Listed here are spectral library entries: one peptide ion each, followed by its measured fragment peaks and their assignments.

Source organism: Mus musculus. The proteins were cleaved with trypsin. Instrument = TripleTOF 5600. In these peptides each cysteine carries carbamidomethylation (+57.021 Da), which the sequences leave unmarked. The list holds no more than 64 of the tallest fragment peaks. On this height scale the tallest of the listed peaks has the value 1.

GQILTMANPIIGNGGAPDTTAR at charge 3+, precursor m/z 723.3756
Mz 186.084 Int 0.29 [b2]
Mz 213.114 Int 0.21
Mz 229.102 Int 0.21
Mz 299.173 Int 0.16 [b3]
Mz 300.167 Int 0.13
Mz 328.168 Int 0.21
Mz 412.245 Int 0.16
Mz 418.184 Int 0.29
Mz 421.252 Int 0.12
Mz 438.273 Int 0.12 [int. NPII]
Mz 448.256 Int 0.49 [y4]
Mz 497.235 Int 0.12
Mz 509.269 Int 0.22
Mz 513.283 Int 0.21
Mz 522.277 Int 0.19
Mz 527.244 Int 0.13
Mz 531.266 Int 0.14
Mz 611.291 Int 0.14
Mz 628.315 Int 0.18
Mz 643.312 Int 0.22 [y6-NH3]
Mz 660.331 Int 0.90 [y6]
Mz 670.365 Int 0.21 [y14 2+]
Mz 698.367 Int 0.13 [b7-NH3]
Mz 714.401 Int 0.17
Mz 731.382 Int 0.29 [y7]
Mz 741.399 Int 0.26
Mz 754.325 Int 0.12
Mz 788.381 Int 0.37 [y8]
Mz 845.408 Int 0.63 [y9]
Mz 865.447 Int 0.16
Mz 871.509 Int 0.12
Mz 915.529 Int 0.12
Mz 922.476 Int 0.14
Mz 925.456 Int 0.20
Mz 941.381 Int 0.13
Mz 959.433 Int 0.25
Mz 970.476 Int 0.22
Mz 999.436 Int 0.29 [y11-NH3]
Mz 1012.526 Int 0.16
Mz 1016.471 Int 1.00 [y11]
Mz 1019.475 Int 0.31
Mz 1019.484 Int 0.33
Mz 1022.507 Int 0.18
Mz 1084.548 Int 0.12
Mz 1129.540 Int 0.53 [y12]
Mz 1130.513 Int 0.18
Mz 1131.586 Int 0.05
Mz 1198.620 Int 0.08
Mz 1233.540 Int 0.08
Mz 1242.683 Int 0.08
Mz 1297.685 Int 0.08
Mz 1322.701 Int 0.16
Mz 1339.702 Int 0.36 [y14]
Mz 1398.718 Int 0.08
Mz 1419.817 Int 0.08
Mz 1454.739 Int 0.08
Mz 1498.859 Int 0.20
Mz 1524.780 Int 0.13 [y16]
Mz 1533.725 Int 0.14
Estimated confidence: almost certain

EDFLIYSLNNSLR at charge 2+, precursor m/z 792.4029
Mz 136.066 Int 0.16
Mz 219.114 Int 0.22
Mz 288.202 Int 0.15 [y2]
Mz 392.145 Int 0.23 [b3]
Mz 462.252 Int 0.15
Mz 477.241 Int 0.17
Mz 505.240 Int 0.31
Mz 603.318 Int 0.22 [y5]
Mz 617.260 Int 0.17
Mz 640.297 Int 0.15
Mz 687.356 Int 0.15
Mz 803.437 Int 0.17 [y7]
Mz 850.382 Int 0.15 [b7-H2O]
Mz 877.385 Int 0.22
Mz 883.445 Int 0.23
Mz 927.514 Int 0.15
Mz 966.488 Int 1.00 [y8]
Mz 1005.397 Int 0.24
Mz 1066.499 Int 0.15
Mz 1079.002 Int 0.17
Mz 1079.590 Int 0.25 [y9]
Mz 1171.041 Int 0.15
Mz 1180.032 Int 0.22
Mz 1651.730 Int 0.15
Estimated confidence: almost certain